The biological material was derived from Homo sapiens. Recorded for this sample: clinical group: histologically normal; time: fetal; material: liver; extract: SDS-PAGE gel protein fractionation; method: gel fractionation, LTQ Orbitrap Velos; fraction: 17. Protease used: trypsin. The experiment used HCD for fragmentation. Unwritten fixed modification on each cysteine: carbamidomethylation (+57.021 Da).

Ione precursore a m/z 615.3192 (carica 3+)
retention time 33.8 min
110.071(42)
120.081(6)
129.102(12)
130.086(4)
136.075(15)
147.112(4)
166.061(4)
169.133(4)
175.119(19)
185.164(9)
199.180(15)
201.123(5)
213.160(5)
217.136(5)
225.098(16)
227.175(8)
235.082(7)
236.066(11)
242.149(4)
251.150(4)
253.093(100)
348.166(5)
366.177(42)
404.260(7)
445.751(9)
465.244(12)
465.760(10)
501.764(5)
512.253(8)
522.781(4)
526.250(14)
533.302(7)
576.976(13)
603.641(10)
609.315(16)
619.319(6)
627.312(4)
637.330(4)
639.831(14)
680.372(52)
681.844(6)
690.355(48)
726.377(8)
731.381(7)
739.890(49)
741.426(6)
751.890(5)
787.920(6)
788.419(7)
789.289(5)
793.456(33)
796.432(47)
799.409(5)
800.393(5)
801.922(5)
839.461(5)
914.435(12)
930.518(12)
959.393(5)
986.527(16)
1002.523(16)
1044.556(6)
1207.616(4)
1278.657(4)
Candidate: DHLVTAYNHLFETKR
P(correct): 0.99
Elemental formula: C83H126N24O24; Calculated monoisotopic mass: 1842.9377 Da; Matched intensity: 79%; Bond coverage: 13 of 14; Organism: Homo sapiens; Measured neutral mass: 1842.936 Da; Stretches of unproven order: T13-K14
Fragment matches:
110.071(42) (immonium H)
120.081(6) (immonium F)
129.102(12) (?)
130.086(4) (?)
136.075(15) (immonium Y)
147.112(4) (?)
166.061(4) (?)
169.133(4) (?)
175.119(19) (y1)
185.164(9) (int. LV-CO)
199.180(15) (?)
201.123(5) (int. VT)
213.160(5) (int. LV)
217.136(5) (?)
225.098(16) (a2)
227.175(8) (?)
235.082(7) (b2-H2O)
236.066(11) (?)
242.149(4) (?)
251.150(4) (int. HL)
253.093(100) (b2)
348.166(5) (b3-H2O)
366.177(42) (b3)
404.260(7) (y3)
445.751(9) (?)
465.244(12) (b4)
465.760(10) (y7^2)
501.764(5) (?)
512.253(8) (?)
522.781(4) (y8^2)
526.250(14) (b9^2)
533.302(7) (y4)
576.976(13) (y14^3)
603.641(10) (?)
609.315(16) (parent-H2O^3)
619.319(6) (b6-H2O)
627.312(4) (?)
637.330(4) (b6)
639.831(14) (y10^2)
680.372(52) (y5)
681.844(6) (y11-NH3^2)
690.355(48) (y11^2)
726.377(8) (?)
731.381(7) (y12-NH3^2)
739.890(49) (y12^2)
741.426(6) (?)
751.890(5) (?)
787.920(6) (y13-NH3^2)
788.419(7) (y13-NH3^2+i)
789.289(5) (?)
793.456(33) (y6)
796.432(47) (y13^2)
799.409(5) (?)
800.393(5) (b7)
801.922(5) (?)
839.461(5) (?)
914.435(12) (b8)
930.518(12) (y7)
959.393(5) (?)
986.527(16) (?)
1002.523(16) (?)
1044.556(6) (y8)
1207.616(4) (y9)
1278.657(4) (y10)